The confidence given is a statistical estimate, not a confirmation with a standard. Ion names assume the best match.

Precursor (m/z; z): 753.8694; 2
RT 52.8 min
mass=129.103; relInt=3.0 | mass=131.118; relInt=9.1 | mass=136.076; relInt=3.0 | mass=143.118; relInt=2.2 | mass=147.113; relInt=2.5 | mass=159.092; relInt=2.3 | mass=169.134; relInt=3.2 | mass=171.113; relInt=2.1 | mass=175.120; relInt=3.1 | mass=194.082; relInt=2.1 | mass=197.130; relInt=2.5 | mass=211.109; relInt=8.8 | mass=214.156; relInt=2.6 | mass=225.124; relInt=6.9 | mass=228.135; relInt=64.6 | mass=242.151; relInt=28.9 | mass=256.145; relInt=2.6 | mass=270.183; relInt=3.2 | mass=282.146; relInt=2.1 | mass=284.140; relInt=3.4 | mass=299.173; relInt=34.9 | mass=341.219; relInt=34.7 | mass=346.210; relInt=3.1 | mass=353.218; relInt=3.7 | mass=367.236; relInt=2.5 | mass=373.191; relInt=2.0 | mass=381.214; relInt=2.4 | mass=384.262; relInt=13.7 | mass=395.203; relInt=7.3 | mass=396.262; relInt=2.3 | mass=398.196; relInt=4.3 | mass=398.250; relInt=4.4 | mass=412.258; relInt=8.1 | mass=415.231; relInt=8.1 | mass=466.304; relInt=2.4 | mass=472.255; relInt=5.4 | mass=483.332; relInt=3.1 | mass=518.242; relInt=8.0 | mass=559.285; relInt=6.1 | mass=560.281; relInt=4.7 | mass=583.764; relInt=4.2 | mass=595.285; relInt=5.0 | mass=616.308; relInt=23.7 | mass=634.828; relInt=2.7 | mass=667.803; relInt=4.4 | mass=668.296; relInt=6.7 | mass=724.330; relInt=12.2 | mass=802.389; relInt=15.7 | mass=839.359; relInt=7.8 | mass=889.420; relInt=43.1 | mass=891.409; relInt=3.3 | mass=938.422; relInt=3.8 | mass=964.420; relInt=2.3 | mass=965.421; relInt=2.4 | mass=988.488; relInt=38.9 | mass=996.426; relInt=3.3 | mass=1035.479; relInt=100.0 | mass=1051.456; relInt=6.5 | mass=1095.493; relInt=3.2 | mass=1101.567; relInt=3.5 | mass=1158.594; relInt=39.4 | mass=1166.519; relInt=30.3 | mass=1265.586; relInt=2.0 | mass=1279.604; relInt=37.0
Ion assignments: y1 +R (175.120), y3 +GY (395.203), y5 +AE (595.285), y6 +E (724.330), y7 +D (839.359), y8 +V (938.422), y9 +P (1035.479), y9++ (518.242), y10 +M (1166.519), y10++ (583.764), y11 +I (1279.604), b2 +VQ (228.135), b3 +I (341.219), b2-NH3 (211.109), int PV-CO (169.134), int PV (197.130), int QI-CO (214.156), int QI (242.151), int QIM (373.191), Y immonium (136.076)
ID: VQIMPVDEAEGYR
Probability: 99%
Mods: none | Elemental formula: C65H103N17O22S | Calculated monoisotopic mass: 1505.7184 Da | Share of listed intensity explained: 51% | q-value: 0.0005 | Precursor neutral mass: 1505.724 Da | Stretches of unproven order: V1-Q2, A9-E10, G11-Y12

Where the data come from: The peptides come from proteins digested with trypsin. MS instrument: Q Exactive | fragmentation: HCD.